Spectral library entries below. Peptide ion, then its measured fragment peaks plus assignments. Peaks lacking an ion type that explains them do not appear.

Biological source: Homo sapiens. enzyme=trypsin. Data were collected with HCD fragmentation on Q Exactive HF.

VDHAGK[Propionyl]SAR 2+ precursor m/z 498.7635
[72.082, 17] immonium V
[110.072, 54] immonium H
[112.087, 3] immonium R-NH3
[158.093, 4] y1-NH3
[175.119, 19] y1
[181.108, 5] internal HA-CO
[187.108, 5] a2
[209.104, 14] internal HA
[215.103, 4] b2
[225.099, 6] internal DH-CO
[246.156, 3] y2
[253.094, 21] internal DH
[324.129, 7] internal DHA
[333.188, 8] y3
[334.151, 12] b3-H2O
[352.164, 32] b3
[367.183, 3] b7-H2O^2
[391.717, 100] y7^2
[395.203, 3] a4
[405.187, 4] b4-H2O
[411.715, 3] b8^2
[423.198, 8] b4
[440.227, 19] y8-H2O^2
[449.231, 42] y8^2
[480.215, 6] b5
[489.760, 35] p-H2O^2
[517.309, 4] y4
[574.332, 78] y5
[645.369, 98] y6
[782.424, 14] y7
[897.459, 6] y8
ID confidence: 90%

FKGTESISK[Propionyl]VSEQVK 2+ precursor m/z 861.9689
[120.081, 8] immonium F
[129.103, 100] y1-H2O
[130.087, 6] y1-NH3
[147.113, 13] y1
[217.082, 3] internal ES
[228.173, 3] y2-H2O
[246.182, 13] y2
[259.145, 4] b2-NH3
[272.162, 3] internal SK[Propionyl]
[276.172, 28] b2
[333.194, 6] b3
[345.142, 5] internal SEQ
[356.231, 6] y3-H2O
[357.216, 5] y3-NH3
[371.231, 5] internal SK[Propionyl]V
[374.241, 8] y3
[416.226, 5] b4-H2O
[434.243, 4] b4
[444.212, 6] internal VSEQ
[503.280, 5] y4
[545.276, 4] b5-H2O
[563.284, 8] b5
[590.316, 38] y5
[650.321, 7] b6
[689.384, 17] y6
[715.374, 5] y13-H2O^2
[735.403, 3] a7
[745.394, 5] b7-H2O
[763.400, 13] b7
[779.428, 4] y14-H2O^2
[788.436, 22] y14^2
[850.428, 4] b8
[852.966, 18] p-H2O^2
[873.509, 12] y7
[960.539, 48] y8
[1016.548, 4] b9-H2O
[1034.557, 8] b9
[1073.618, 14] y9
[1133.620, 13] b10
[1160.654, 29] y10
[1220.654, 4] b11
[1289.703, 16] y11
[1349.707, 5] b12
[1390.742, 10] y12
[1429.762, 5] y13-H2O
[1430.755, 6] y13-NH3
[1447.770, 63] y13
[1477.758, 5] b13
[1576.827, 4] b14
ID confidence: 90%

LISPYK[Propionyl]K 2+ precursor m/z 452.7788
[70.066, 7] immonium P
[84.082, 10] immonium K-NH3
[86.097, 100] immonium L/I
[129.103, 3] y1-H2O
[130.087, 2] y1-NH3
[136.076, 4] immonium Y
[147.113, 3] y1
[157.098, 4] internal SP-CO
[185.092, 3] internal SP
[199.181, 77] a2
[201.123, 4] internal IS
[227.176, 21] b2
[296.179, 10] y4^2
[313.224, 2] y2-H2O
[314.208, 3] b3
[330.147, 3] internal SPY-H2O
[330.690, 1] y5-H2O^2
[331.235, 21] y2
[339.697, 4] y5^2
[348.154, 2] internal SPY
[348.195, 3] internal YK[Propionyl]
[445.247, 8] internal PYK[Propionyl]
[494.299, 11] y3
[532.277, 10] internal SPYK[Propionyl]
[591.352, 18] y4
[660.374, 5] y5-H2O
[678.383, 39] y5
[791.467, 3] y6
ID confidence: 90%

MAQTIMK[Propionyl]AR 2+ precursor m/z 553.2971
[84.045, 20] immonium Q-NH3
[86.097, 16] immonium L/I
[101.072, 56] immonium Q
[104.054, 42] immonium M
[175.091, 44] a2
[175.118, 22] y1
[200.104, 12] internal AQ
[203.086, 27] b2
[212.103, 11] internal QT-H2O
[230.114, 6] internal QT
[246.157, 17] y2
[256.166, 5] internal K[Propionyl]A
[281.164, 4] y4^2
[283.141, 6] internal AQT-H2O
[301.152, 4] internal AQT
[316.170, 5] internal MK[Propionyl]
[331.143, 19] b3
[413.248, 5] y3-NH3
[414.182, 14] b4-H2O
[430.278, 31] y3
[432.189, 9] b4
[443.252, 41] y7-H2O^2
[478.776, 4] y8-H2O^2
[527.269, 7] b5-H2O
[561.319, 96] y4
[674.403, 59] y5
[775.452, 100] y6
[885.499, 7] y7-H2O
[886.487, 15] y7-NH3
[903.512, 37] y7
[957.521, 6] y8-NH3
[974.550, 18] y8
ID confidence: 90%